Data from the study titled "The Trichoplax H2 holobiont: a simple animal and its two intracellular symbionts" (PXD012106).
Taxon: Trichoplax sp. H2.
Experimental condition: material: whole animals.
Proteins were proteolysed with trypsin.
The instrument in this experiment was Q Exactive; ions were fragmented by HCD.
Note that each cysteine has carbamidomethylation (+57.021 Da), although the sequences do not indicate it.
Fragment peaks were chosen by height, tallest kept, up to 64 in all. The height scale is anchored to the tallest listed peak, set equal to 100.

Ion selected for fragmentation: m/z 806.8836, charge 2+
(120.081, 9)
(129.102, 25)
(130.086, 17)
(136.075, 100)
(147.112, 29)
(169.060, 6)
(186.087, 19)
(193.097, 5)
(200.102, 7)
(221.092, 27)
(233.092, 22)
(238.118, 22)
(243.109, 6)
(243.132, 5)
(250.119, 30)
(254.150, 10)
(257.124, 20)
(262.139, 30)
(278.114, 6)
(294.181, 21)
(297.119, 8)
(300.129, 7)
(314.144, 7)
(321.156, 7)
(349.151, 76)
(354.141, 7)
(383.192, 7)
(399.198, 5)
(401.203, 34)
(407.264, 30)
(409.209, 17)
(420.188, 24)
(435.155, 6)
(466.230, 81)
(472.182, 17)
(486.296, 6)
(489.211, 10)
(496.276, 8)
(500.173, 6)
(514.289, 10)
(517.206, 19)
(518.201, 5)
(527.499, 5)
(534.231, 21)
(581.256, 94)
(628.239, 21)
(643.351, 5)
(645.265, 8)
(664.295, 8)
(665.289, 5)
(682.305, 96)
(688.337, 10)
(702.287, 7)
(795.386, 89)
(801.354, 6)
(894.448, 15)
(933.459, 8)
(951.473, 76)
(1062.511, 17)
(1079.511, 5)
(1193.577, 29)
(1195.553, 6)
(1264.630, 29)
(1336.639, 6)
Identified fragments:
m/z 147.112: y1 +K
m/z 262.139: y2 +N(+0.98)
m/z 409.209: y3 +F
m/z 466.230: y4 +G
m/z 581.256: y5 +D
m/z 682.305: y6 +T
m/z 795.386: y7 +I
m/z 894.448: y8 +V
m/z 951.473: y9 +G
m/z 1193.577: y11 +NQ
m/z 1264.630: y12 +A
m/z 221.092: b2 +YG
m/z 349.151: b3 +Q
m/z 420.188: b4 +A
m/z 534.231: b5 +N
m/z 129.102: y1-H2O
m/z 130.086: y1-NH3
m/z 664.295: y6-H2O
m/z 933.459: y9-H2O
m/z 1062.511: y10-NH3
m/z 517.206: b5-NH3
m/z 645.265: b6-NH3
m/z 702.287: b7-NH3
m/z 801.354: b8-NH3
m/z 193.097: a2
m/z 321.156: a3
m/z 186.087: int(GQ)
m/z 200.102: int(QA)
m/z 243.109: int(NQ)
m/z 257.124: int(GQA)
m/z 300.129: int(NQG)
m/z 314.144: int(QAN)
m/z 399.198: int(NQGV)
m/z 120.081: imm. F
m/z 136.075: imm. Y
Candidate: YGQANQGVITDGFN(+0.98)K, probability 0.99
Monoisotopic mass: 1611.7529 Da | Error: -0.2 ppm | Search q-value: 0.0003